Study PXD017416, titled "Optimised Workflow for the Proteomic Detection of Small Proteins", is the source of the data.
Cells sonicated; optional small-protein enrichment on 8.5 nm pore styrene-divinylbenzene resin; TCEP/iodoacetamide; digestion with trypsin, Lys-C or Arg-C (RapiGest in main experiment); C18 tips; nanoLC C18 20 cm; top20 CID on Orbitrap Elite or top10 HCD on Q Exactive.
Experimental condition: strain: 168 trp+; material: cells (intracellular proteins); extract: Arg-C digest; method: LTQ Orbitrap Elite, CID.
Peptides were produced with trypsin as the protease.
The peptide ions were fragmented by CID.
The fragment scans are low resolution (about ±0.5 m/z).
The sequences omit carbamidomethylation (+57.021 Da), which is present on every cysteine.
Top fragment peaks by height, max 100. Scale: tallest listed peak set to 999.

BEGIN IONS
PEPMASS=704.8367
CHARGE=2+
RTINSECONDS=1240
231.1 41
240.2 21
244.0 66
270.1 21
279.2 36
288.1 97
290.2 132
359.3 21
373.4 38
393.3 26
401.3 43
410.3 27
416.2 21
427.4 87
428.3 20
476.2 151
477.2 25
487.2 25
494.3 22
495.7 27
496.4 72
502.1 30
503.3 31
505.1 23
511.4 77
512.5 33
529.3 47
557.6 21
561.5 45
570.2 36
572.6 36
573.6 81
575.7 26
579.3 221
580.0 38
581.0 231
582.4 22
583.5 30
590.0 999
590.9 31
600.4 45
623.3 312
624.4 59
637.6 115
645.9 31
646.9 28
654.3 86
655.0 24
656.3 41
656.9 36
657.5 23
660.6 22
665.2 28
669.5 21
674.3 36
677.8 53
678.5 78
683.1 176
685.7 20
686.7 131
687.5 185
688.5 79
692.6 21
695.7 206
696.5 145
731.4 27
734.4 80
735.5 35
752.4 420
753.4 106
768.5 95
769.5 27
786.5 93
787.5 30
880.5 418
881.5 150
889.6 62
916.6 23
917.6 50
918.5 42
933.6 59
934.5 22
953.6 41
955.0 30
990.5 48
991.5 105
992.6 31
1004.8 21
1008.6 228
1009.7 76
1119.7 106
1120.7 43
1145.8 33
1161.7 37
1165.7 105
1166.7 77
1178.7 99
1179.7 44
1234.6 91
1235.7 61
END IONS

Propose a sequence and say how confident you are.
TEGLQKEFGEDR (0.99)

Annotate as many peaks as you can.
590.0 [y10(2+)] | 752.4 [y6] | 880.5 [y7] | 623.3 [y5] | 581.0 [y10-18(2+)] | 1008.6 [y8] | 695.7 [precursor-18(2+)] | 476.2 [y4] | 881.5 [y7 isotope] | 290.2 [y2] | 753.4 [y6 isotope] | 991.5 [y8-17] | 1178.7 [y10] | 288.1 [b3] | 768.5 [b7-18] | 786.5 [b7] | 1234.6 [b11] | 654.3 [y11(2+)] | 734.4 [y6-18] | 511.4 [b5-18] | 1009.7 [y8 isotope] | 1235.7 [b11 isotope] | 624.4 [y5 isotope] | 933.6 [b8] | 529.3 [b5] | 1179.7 [y10 isotope] | 231.1 [b2] | 373.4 [a4] | 735.5 [y6-18 isotope] | 512.5 [b5-18 isotope] | 992.6 [y8-17 isotope] | 787.5 [b7 isotope] | 477.2 [y4 isotope] | 657.5 [b6] | 934.5 [b8 isotope] | 270.1 [b3-18]

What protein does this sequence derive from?
Pyruvate dehydrogenase E1 component subunit beta (pdhB, P21882), residues 41 to 52.